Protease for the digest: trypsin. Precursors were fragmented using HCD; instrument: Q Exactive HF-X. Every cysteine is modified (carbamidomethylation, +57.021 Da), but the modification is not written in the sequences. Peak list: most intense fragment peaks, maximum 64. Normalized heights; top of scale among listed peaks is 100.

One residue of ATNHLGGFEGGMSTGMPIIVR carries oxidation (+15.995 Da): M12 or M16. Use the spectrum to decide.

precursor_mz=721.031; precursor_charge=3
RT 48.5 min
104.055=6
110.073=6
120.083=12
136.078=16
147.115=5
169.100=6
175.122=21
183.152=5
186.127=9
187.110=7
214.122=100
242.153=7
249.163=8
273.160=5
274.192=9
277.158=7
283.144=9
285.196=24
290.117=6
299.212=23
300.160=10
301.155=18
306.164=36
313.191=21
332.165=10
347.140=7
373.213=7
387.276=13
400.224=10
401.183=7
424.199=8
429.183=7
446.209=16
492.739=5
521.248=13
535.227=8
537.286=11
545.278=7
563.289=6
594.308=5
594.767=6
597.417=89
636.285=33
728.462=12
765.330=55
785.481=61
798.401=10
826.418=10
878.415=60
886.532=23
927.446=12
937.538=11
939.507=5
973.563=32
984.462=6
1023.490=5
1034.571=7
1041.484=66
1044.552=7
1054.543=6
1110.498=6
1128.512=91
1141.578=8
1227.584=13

The site turns out to be M12: ATNHLGGFEGGM(+15.99)STGMPIIVR. A fit to y7+ at 785.481, y8+ at 886.532 and y9+ at 973.563 is obtained with M12 and not with M16.

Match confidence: high, 99%
Assignments: {"104.055": "Imm-M", "110.073": "Imm-H", "120.083": "Imm-F", "175.122": "y1+", "274.192": "y2+", "299.212": "y5++", "387.276": "y3+", "424.199": "b4+", "492.739": "b10++", "521.248": "b11++", "537.286": "b5+", "594.308": "b6+", "594.767": "b12++", "597.417": "y5+", "728.462": "y6+", "785.481": "y7+", "798.401": "b8+", "886.532": "y8+", "927.446": "b9+", "973.563": "y9+", "984.462": "b10+", "1041.484": "b11+"}
Likely co-fragmented peptide: GGVVSYLETNDMR, charge 2, m/z 720.85; its peaks: b3+ 214.122, y2+ 306.164, b4+ 313.191, b5+ 400.224, b6+ 563.289, y5+ 636.285, y6+ 765.330, y7+ 878.415, y9+ 1128.512, y10+ 1227.584